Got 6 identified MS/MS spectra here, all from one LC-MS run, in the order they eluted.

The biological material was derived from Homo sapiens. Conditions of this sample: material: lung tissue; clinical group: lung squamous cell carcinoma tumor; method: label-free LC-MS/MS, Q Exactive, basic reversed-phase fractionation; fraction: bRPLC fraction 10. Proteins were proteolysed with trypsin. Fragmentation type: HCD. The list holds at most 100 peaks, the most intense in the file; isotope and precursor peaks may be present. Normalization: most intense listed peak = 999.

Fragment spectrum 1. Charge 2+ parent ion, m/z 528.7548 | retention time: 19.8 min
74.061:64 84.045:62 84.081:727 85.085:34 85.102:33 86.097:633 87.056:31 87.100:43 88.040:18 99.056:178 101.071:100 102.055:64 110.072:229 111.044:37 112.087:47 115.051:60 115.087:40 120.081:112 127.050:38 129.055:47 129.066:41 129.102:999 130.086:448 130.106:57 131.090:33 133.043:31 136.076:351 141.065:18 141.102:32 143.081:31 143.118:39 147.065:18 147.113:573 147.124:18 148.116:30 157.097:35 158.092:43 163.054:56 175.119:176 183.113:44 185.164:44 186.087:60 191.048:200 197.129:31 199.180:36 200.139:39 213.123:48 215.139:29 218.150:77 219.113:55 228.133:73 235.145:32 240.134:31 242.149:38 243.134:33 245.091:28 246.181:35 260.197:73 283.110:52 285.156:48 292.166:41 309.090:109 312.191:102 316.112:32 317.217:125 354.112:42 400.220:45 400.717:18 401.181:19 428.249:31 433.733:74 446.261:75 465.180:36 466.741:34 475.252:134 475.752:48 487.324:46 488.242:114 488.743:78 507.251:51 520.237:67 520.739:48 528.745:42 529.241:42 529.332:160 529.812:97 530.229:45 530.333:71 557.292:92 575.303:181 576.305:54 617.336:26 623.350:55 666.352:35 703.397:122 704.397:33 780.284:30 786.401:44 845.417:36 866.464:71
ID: [Carbamyl]-M[Oxidation]YKEEGLK (confidence 0.99)
Modified residues: carbamylation on the N-terminus and oxidation on M1
Source protein: Solute carrier family 25 member 3 (SLC25A3, Q00325)
Organism: Homo sapiens
Matched peaks:
  147.11 y1+
  260.20 y2+
  317.22 y3+
  446.26 y4+
  575.30 y5+
  703.40 y6+
  866.46 y7+
  433.73 y7++
  191.05 b1+
  354.11 b2+
  129.10 y1-H2O+
  130.09 y1-NH3+
  428.25 y4-H2O+
  557.29 y5-H2O+
  465.18 b3-NH3+
  780.28 b6-NH3+
  163.05 a1+
  520.24 parent-NH3++
  316.11 internal-EEG
  84.05 imm(E-H2O)
  84.08 imm(K-NH3)
  86.10 imm(L/I)
  102.06 imm(E)
  136.08 imm(Y)
  85.09 imm(K-NH3) iso1
  87.10 imm(L/I) iso1
  130.11 y1-H2O+ iso1
  131.09 y1-NH3+ iso1
  148.12 y1+ iso1
  520.74 parent-NH3++ iso1
  576.31 y5+ iso1
  704.40 y6+ iso1

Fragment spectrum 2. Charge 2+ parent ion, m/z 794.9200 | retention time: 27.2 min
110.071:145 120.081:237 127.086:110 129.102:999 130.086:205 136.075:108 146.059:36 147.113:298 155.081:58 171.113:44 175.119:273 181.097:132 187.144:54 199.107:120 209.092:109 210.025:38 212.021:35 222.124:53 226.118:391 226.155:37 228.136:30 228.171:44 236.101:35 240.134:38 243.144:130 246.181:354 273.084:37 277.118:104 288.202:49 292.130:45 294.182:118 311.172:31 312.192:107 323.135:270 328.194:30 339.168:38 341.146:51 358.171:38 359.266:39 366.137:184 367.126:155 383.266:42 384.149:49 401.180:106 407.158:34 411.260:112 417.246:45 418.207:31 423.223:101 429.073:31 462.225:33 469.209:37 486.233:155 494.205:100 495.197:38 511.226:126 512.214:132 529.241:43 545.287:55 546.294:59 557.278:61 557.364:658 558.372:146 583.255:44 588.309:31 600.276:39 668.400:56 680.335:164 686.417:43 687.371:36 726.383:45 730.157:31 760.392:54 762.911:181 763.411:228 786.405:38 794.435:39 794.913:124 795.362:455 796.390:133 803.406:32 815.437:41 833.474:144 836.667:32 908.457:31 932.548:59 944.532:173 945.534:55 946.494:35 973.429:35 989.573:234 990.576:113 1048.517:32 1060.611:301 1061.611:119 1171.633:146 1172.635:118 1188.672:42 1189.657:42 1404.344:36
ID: [Carbamyl]-DNKQAGVFEPTIVK (confidence 0.99)
Modified residues: carbamylation on the N-terminus
Source protein: T-complex protein 1 subunit alpha (TCP1, P17987)
Organism: Homo sapiens
Matched peaks:
  147.11 y1+
  246.18 y2+
  359.27 y3+
  557.36 y5+
  686.42 y6+
  833.47 y7+
  417.25 y7++
  932.55 y8+
  989.57 y9+
  1060.61 y10+
  1188.67 y11+
  273.08 b2+
  401.18 b3+
  529.24 b4+
  600.28 b5+
  129.10 y1-H2O+
  130.09 y1-NH3+
  228.17 y2-H2O+
  668.40 y6-H2O+
  1171.63 y11-NH3+
  384.15 b3-NH3+
  511.23 b4-H2O+
  512.21 b4-NH3+
  583.26 b5-NH3+
  786.41 parent-NH3++
  228.14 internal-AGV
  294.18 internal-PTI-H2O
  312.19 internal-PTI
  411.26 internal-PTIV
  120.08 imm(F)
  558.37 y5+ iso1
  990.58 y9+ iso1
  1061.61 y10+ iso1
  1172.64 y11-NH3+ iso1

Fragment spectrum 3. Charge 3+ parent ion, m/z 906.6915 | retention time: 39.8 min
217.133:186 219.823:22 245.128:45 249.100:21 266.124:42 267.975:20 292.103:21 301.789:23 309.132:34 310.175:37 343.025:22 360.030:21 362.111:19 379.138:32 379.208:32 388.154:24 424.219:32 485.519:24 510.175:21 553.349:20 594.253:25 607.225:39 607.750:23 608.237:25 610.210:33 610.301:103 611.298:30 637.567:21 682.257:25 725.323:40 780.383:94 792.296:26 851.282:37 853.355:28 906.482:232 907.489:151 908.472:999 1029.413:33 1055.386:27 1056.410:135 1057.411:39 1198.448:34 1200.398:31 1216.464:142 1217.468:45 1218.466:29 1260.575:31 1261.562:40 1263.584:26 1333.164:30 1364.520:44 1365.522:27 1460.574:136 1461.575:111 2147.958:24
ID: [Carbamyl]-HQSAC[Carbamidomethyl]KDSDWPFC[Carbamidomethyl]SDEDWNYK (confidence 0.90)
Modified residues: carbamylation on the N-terminus, carbamidomethylation on C5 and carbamidomethylation on C13
Source protein: Fibrinogen alpha chain (FGA, P02671)
Organism: Homo sapiens
Matched peaks:
  310.18 y2+
  424.22 y3+
  610.30 y4+
  725.32 y5+
  1056.41 y8+
  1216.46 y9+
  682.26 y10++
  1460.57 y11+
  309.13 b2+
  1198.45 y9-H2O+
  292.10 b2-NH3+
  379.14 b3-NH3+
  610.21 b5-NH3+
  1055.39 b9-NH3+
  611.30 y4+ iso1
  1057.41 y8+ iso1
  1217.47 y9+ iso1
  1218.47 y9+ iso2
  1461.58 y11+ iso1

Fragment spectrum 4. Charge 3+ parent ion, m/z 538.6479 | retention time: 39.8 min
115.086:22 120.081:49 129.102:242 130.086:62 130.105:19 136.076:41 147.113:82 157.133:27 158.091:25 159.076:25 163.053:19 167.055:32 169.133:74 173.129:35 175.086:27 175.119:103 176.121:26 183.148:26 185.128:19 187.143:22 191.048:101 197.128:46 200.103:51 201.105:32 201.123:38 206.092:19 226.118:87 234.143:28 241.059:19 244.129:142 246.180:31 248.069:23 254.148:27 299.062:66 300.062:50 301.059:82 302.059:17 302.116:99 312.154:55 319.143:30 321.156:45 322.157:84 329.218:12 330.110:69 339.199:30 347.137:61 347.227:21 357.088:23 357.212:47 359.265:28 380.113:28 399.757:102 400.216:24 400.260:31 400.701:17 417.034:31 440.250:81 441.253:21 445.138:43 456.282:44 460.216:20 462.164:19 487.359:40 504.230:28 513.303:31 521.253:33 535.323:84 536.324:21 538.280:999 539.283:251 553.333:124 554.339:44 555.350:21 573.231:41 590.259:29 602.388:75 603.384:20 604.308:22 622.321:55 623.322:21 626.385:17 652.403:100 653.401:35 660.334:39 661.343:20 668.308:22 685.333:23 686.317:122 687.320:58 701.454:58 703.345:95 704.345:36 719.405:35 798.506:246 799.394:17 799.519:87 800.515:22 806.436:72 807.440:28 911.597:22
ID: [Carbamyl]-M[Oxidation]GVDKIIPVDKLVK (confidence 0.99)
Modified residues: carbamylation on the N-terminus and oxidation on M1
Source protein: Microtubule-associated protein RP/EB family member 1 (MAPRE1, Q15691)
Organism: Homo sapiens
Matched peaks:
  147.11 y1+
  246.18 y2+
  359.27 y3+
  487.36 y4+
  602.39 y5+
  701.45 y6+
  798.51 y7+
  399.76 y7++
  911.60 y8+
  191.05 b1+
  248.07 b2+
  347.14 b3+
  462.16 b4+
  590.26 b5+
  703.35 b6+
  129.10 y1-H2O+
  130.09 y1-NH3+
  573.23 b5-NH3+
  685.33 b6-H2O+
  686.32 b6-NH3+
  799.39 b7-NH3+
  163.05 a1+
  319.14 a3+
  312.15 internal-PVD
  357.21 internal-DKI
  400.22 internal-GVDK
  440.25 internal-PVDK
  456.28 internal-VDKI
  553.33 internal-PVDKL
  652.40 internal-PVDKLV
  130.11 y1-H2O+ iso1
  400.26 y7++ iso1
  441.25 internal-PVDK iso1
  554.34 internal-PVDKL iso1
  653.40 internal-PVDKLV iso1
  687.32 b6-NH3+ iso1
  704.35 b6+ iso1

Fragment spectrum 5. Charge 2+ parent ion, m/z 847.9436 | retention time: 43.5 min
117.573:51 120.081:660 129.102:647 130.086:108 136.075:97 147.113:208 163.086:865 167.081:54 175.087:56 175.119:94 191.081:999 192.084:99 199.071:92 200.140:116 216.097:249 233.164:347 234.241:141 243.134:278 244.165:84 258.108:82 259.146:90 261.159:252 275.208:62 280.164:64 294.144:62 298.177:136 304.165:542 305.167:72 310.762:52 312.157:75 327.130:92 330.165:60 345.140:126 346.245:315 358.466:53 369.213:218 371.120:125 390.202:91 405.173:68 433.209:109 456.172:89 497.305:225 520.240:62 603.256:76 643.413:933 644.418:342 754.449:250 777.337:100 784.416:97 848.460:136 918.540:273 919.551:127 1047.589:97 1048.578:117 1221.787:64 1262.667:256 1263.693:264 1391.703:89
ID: [Carbamyl]-FLESQEFQPSIAKK (confidence 0.99)
Modified residues: carbamylation on the N-terminus
Source protein: Serine/threonine-protein phosphatase 2A 56 kDa regulatory subunit epsilon isoform (PPP2R5E, Q16537)
Organism: Homo sapiens
Matched peaks:
  147.11 y1+
  275.21 y2+
  346.25 y3+
  643.41 y6+
  918.54 y8+
  1047.59 y9+
  1262.67 y11+
  1391.70 y12+
  191.08 b1+
  304.17 b2+
  433.21 b3+
  520.24 b4+
  777.34 b6+
  129.10 y1-H2O+
  130.09 y1-NH3+
  754.45 y7-NH3+
  163.09 a1+
  200.14 internal-AK
  216.10 internal-SQ
  243.13 internal-LE
  258.11 internal-QE
  280.16 internal-PSI-H2O
  298.18 internal-PSI
  312.16 internal-LES-H2O
  327.13 internal-ESQ-H2O
  330.17 internal-LES
  345.14 internal-ESQ
  369.21 internal-PSIA
  405.17 internal-QEF
  497.31 internal-PSIAK
  120.08 imm(F)
  192.08 b1+ iso1
  305.17 b2+ iso1
  644.42 y6+ iso1
  919.55 y8+ iso1

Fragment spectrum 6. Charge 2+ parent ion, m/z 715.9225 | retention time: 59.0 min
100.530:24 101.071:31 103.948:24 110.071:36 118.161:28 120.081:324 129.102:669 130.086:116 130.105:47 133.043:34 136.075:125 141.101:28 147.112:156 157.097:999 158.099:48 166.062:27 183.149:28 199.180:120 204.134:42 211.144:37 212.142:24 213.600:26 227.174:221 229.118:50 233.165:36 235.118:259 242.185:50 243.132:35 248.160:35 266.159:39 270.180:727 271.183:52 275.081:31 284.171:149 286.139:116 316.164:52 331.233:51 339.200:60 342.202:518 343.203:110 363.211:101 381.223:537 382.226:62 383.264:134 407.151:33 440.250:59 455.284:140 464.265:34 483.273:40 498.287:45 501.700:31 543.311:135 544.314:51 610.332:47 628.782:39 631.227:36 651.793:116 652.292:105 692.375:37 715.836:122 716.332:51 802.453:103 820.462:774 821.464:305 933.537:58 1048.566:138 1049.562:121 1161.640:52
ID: [Carbamyl]-LLLDIPLQTPHK (confidence 0.99)
Modified residues: carbamylation on the N-terminus
Matched peaks:
  147.11 y1+
  284.17 y2+
  381.22 y3+
  610.33 y5+
  820.46 y7+
  933.54 y8+
  1048.57 y9+
  157.10 b1+
  270.18 b2+
  383.26 b3+
  498.29 b4+
  130.09 y1-NH3+
  266.16 y2-H2O+
  363.21 y3-H2O+
  464.27 y4-H2O+
  802.45 y7-H2O+
  129.10 a1+
  242.19 a2+
  183.15 internal-IP-CO
  199.18 internal-LL-CO
  211.14 internal-IP
  227.17 internal-LL
  229.12 internal-LD
  235.12 internal-PH
  339.20 internal-PLQ
  342.20 internal-LLD
  440.25 internal-PLQT
  455.28 internal-LLDI
  101.07 imm(Q)
  110.07 imm(H)
  130.11 a1+ iso1
  158.10 b1+ iso1
  271.18 b2+ iso1
  343.20 internal-LLD iso1
  382.23 y3+ iso1
  821.46 y7+ iso1
  1049.56 y9+ iso1